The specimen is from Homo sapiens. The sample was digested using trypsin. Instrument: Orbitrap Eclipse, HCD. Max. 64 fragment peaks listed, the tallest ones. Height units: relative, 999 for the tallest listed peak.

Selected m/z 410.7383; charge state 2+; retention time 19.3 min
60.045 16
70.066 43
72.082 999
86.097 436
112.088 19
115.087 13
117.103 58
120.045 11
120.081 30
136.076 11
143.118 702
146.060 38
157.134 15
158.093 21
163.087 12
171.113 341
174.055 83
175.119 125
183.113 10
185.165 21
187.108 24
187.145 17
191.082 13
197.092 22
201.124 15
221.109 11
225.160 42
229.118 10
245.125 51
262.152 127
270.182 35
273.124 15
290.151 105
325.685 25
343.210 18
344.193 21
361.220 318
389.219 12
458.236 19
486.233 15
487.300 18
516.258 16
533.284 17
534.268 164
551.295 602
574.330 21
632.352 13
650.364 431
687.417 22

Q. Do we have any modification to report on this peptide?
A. Yes. Present: oxidation to kynurenine on W4.

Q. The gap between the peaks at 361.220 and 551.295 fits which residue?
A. Observed 190.075, residue mass 190.074, matched to tryptophan (W) with oxidation to kynurenine.

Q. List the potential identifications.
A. GLVW[+3.9949]VSR (confidence 0.90)

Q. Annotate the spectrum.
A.
imm(S): 60.045
imm(V): 72.082
imm(L/I): 86.097
imm(R-NH3): 112.088
a2: 143.118
y1-NH3: 158.093
b2: 171.113
y1: 175.119
internal VS: 187.108
y2-NH3: 245.125
y2: 262.152
b3: 270.182
internal VW[+3.9949]: 290.151
y5++: 325.685
y3-H2O: 343.210
y3-NH3: 344.193
y3: 361.220
internal VW[+3.9949]V: 389.219
y4-H2O: 533.284
y4-NH3: 534.268
y4: 551.295
y5-H2O: 632.352
y5: 650.364